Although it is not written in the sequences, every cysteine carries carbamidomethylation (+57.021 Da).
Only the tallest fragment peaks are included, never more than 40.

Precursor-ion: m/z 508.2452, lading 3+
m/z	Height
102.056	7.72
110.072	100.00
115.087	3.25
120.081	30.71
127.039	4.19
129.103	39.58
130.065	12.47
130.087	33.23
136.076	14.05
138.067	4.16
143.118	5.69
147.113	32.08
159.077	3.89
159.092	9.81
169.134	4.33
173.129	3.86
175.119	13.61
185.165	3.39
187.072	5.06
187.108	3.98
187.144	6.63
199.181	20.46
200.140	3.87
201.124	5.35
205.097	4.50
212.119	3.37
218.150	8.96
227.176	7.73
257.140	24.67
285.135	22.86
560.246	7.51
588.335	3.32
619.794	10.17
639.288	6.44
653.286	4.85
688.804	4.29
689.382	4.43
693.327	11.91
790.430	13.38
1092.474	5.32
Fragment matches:
y1 147.113
y2 218.150
y10^2+ 619.794
y11^2+ 693.327
b2 285.135
b9^2+ 560.246
b10^2+ 653.286
b11^2+ 688.804
y1-H2O 129.103
y1-NH3 130.087
y2-H2O 200.140
y2-NH3 201.124
a2 257.140
int. GE-CO 159.077
int. GE 187.072
int. FG 205.097
imm(E) 102.056
imm(H) 110.072
imm(F) 120.081
imm(W) 159.092
Putative peptide: HFGEESFREWAK - secure
Backbone bonds with an ion: 5 of 11; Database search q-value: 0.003; Termini: one end was not made by the enzyme

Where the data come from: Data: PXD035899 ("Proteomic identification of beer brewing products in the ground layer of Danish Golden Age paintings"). Sample conditions: material: painting ground layer (canvas). The protease used was trypsin. Acquisition details: instrument Q Exactive HF, fragmentation HCD.